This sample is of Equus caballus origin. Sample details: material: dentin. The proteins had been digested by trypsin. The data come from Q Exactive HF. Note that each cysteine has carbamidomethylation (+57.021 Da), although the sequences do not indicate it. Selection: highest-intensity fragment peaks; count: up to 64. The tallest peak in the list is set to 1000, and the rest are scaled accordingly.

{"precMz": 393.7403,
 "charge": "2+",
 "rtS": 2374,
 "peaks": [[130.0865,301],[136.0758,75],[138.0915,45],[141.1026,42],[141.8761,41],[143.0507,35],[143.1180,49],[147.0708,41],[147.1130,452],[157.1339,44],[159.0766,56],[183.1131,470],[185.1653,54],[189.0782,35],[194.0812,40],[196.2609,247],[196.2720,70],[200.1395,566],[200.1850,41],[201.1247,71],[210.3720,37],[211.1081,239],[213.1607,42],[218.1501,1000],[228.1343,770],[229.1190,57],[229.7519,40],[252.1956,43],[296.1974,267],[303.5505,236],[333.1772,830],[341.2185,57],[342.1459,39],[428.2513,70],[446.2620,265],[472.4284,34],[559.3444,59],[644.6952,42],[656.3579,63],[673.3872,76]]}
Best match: IGGLLDAK
Match probability: 0.99
Modifications: none
Precursor error: +1.7 ppm
Matched intensity: 67%
Cleavages seen: 6 of 7
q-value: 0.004
Specificity: one end was not made by the enzyme
Order not fixed by the main ion series: none
Interpreted peaks: y1 at 147.1130 | y2 at 218.1501 | y3 at 333.1772 | y4 at 446.2620 | y5 at 559.3444 | y7 at 673.3872 | b3 at 228.1343 | b4 at 341.2185 | y1-NH3 at 130.0865 | y2-NH3 at 201.1247 | y4-H2O at 428.2513 | y7-NH3 at 656.3579 | a2 at 143.1180 | a3 at 200.1395 | internal LD at 229.1190